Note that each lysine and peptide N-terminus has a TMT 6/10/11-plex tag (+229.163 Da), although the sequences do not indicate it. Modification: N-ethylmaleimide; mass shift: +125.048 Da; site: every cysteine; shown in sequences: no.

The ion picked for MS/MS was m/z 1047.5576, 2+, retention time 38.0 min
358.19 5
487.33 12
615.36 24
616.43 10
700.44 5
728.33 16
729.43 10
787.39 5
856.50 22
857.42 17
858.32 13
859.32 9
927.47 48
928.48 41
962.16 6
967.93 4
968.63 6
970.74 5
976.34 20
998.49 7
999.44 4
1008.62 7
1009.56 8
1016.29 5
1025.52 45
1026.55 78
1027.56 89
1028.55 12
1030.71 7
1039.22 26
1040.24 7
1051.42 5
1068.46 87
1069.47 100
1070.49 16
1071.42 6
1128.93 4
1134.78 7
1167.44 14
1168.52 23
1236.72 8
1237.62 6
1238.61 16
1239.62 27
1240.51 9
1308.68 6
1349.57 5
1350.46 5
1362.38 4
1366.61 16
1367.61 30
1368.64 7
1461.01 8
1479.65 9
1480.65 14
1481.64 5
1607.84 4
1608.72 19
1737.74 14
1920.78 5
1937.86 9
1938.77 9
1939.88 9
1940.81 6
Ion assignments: 787.39 y6 | 858.32 y7 | 1068.46 y9 | 1167.44 y10 | 1238.61 y11 | 1366.61 y12 | 1479.65 y13 | 1607.84 y14 | 358.19 b1 | 487.33 b2 | 615.36 b3 | 728.33 b4 | 856.50 b5 | 927.47 b6 | 1026.55 b7 | 1236.72 b9 | 1051.42 y9-NH3 | 1349.57 y12-NH3 | 1008.62 b7-H2O | 1009.56 b7-NH3 | 700.44 a4 | 998.49 a7 | 616.43 b3 iso1 | 729.43 b4 iso1 | 859.32 y7 iso1 | 1237.62 b9 iso1 | 1350.46 y12-NH3 iso1
Suggested sequence: QEQIQAVPIANCQAAR
Match probability: 99%
PTMs: only the fixed ones
Calculated mass: 2093.0891 Da
Precursor error: +5.5 ppm
Matched intensity: 42%
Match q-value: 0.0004
Species: Mus musculus
Order not fixed by the main ion series: P8-I9, N11-R16

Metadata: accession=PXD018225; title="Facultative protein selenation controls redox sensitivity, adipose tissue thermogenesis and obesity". The origin of the sample is Mus musculus. Digestion of the proteins employed trypsin. Mass spectrometer LTQ Orbitrap Velos, fragmentation CID. Fragments were measured at unit resolution, so match them within 0.5 m/z.